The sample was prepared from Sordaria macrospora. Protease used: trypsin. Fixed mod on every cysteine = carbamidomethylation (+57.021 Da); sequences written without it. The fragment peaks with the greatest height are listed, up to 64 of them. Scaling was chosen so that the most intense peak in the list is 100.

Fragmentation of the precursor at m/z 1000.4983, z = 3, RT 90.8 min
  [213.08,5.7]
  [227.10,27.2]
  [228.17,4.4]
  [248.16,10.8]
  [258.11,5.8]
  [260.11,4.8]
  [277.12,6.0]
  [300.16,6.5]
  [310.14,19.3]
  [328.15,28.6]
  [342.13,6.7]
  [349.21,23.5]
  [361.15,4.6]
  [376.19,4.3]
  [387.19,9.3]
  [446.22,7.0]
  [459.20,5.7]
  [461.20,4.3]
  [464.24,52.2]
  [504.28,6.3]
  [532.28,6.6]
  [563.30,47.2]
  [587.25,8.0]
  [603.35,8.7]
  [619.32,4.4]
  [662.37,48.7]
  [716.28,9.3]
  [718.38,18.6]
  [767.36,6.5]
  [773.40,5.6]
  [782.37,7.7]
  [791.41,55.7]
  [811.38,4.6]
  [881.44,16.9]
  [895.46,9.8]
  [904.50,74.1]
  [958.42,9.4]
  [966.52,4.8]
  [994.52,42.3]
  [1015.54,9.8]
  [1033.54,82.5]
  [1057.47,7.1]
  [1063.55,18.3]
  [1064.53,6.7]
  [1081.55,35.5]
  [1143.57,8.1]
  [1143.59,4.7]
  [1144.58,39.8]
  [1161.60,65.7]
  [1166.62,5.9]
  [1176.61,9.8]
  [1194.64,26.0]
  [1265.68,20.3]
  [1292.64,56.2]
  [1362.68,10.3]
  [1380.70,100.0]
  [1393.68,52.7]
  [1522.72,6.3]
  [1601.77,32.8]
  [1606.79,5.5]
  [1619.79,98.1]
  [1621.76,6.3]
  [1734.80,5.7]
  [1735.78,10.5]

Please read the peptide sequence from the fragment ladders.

The precursor is at m/z 1000.4983, its charge is 3+, and its neutral mass is 2998.473 Da.

The y ladder begins at 19.018 (water plus a proton) and is read from the C-terminus:
y2 248.16: +229.14 = a gap consistent with K + T
y3 349.21: +101.05 = T
y4 464.24: +115.03 = D
y5 563.30: +99.06 = V
y6 662.37: +99.07 = V
y7 791.41: +129.04 = E
y8 904.50: +113.09 = L/I
y9 1033.54: +129.04 = E
y10 1161.60: +128.06 = Q
y11 1292.64: +131.04 = M
y12 1393.68: +101.04 = T
y13 1522.72: +129.04 = E
y14 1619.79: +97.07 = P
y15 1734.80: +115.01 = D
From: last y ion; to: whole peptide (MH+); difference: 1264.68 = a gap, not read here

Starting from a proton (1.007), the b series reads from the N-terminus:
b2 228.17: +227.16 = a gap consistent with K + V
b4 504.28: +276.11 = a gap consistent with E + F
b5 603.35: +99.07 = V
b6 718.38: +115.03 = D
b7 881.44: +163.06 = Y
b8 994.52: +113.08 = L/I
b9 1081.55: +87.03 = S
b10 1194.64: +113.09 = L/I
b11 1265.68: +71.04 = A
b12 1380.70: +115.02 = D
b14 1606.79: +226.09 = a gap consistent with E + P

Reading, N- to C-terminus: <gap 227.16><gap 276.11>VDYLSLADPETMQELEVVDT<gap 229.14> (unresolved stretches are given as masses). Leu and Ile weigh the same, so both are written L.

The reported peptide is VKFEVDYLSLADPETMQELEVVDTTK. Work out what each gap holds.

227.16: VK, 227.163 by calculation
276.11: FE, 276.111 by calculation
229.14: TK, 229.143 by calculation
The whole peptide comes to 2998.473 Da, against 2998.473 measured.

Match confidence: 99%
Interpreted peaks: {"1380.70": "b12", "1619.79": "y14", "1033.54": "y9", "904.50": "y8", "1161.60": "y10", "1292.64": "y11", "791.41": "y7", "1393.68": "y12", "464.24": "y4", "662.37": "y6", "563.30": "y5", "994.52": "b8", "1144.58": "y10-NH3", "1081.55": "b9", "1601.77": "y14-H2O", "328.15": "PET internal", "227.10": "PE internal", "1194.64": "b10", "349.21": "y3", "1265.68": "b11", "310.14": "PET-H2O internal", "718.38": "b6", "1063.55": "b9-H2O", "881.44": "b7", "248.16": "y2", "1362.68": "b12-H2O", "1015.54": "y9-H2O", "387.19": "SLAD internal", "603.35": "b5", "587.25": "PETMQ internal", "446.22": "y4-H2O", "342.13": "DPE internal", "1064.53": "b9-NH3", "532.28": "b9-H2O^2", "300.16": "LAD internal", "504.28": "b4", "1522.72": "y13", "277.12": "FE internal", "258.11": "QE internal", "1734.80": "y15", "773.40": "y7-H2O", "1606.79": "b14", "260.11": "MQ internal", "1143.59": "y10-H2O", "361.15": "TMQ internal", "228.17": "b2", "376.19": "FEV internal"}